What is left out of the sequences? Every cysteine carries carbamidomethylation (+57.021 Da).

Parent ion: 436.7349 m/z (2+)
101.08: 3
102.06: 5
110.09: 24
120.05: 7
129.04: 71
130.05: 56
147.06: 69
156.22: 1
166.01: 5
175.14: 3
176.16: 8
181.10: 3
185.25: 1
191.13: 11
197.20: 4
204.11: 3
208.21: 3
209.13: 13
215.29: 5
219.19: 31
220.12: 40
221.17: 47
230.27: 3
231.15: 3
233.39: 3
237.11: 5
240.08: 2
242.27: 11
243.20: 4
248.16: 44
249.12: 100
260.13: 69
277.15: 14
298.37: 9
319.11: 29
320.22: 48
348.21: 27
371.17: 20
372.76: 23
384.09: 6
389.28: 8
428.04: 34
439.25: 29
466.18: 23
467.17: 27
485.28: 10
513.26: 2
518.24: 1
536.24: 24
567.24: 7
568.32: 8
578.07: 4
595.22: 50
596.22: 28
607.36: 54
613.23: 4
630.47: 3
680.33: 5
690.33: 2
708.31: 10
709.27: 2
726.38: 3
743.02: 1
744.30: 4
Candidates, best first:
#1 QHAFELK (prob. 99%)
Modified residues: none
Chemical formula: C40H61N11O11
Precursor error: +0.1 ppm
Intensity explained: 65%
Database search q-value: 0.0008
Stretches of unproven order: none
Peak identities:
a1: 101.08
imm. H: 110.09
imm. F: 120.05
y1-H2O: 129.04
y1: 147.06
y2-H2O: 242.27
b2-H2O: 248.16
b2-NH3: 249.12
y2: 260.13
b3-H2O: 319.11
b3-NH3: 320.22
y3-H2O: 371.17
y6++: 372.76
y3: 389.28
precursor-H2O++: 428.04
b4-H2O: 466.18
b4-NH3: 467.17
y4-H2O: 518.24
y4: 536.24
b5-H2O: 595.22
y5: 607.36
b5: 613.23
b6-H2O: 708.31
y6: 744.30

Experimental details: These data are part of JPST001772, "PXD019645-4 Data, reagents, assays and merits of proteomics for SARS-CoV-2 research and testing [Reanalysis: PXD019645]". The enzyme used for digestion was trypsin. Instrument for these spectra: Orbitrap Fusion Lumos. The fragment scans are low resolution (about ±0.5 m/z).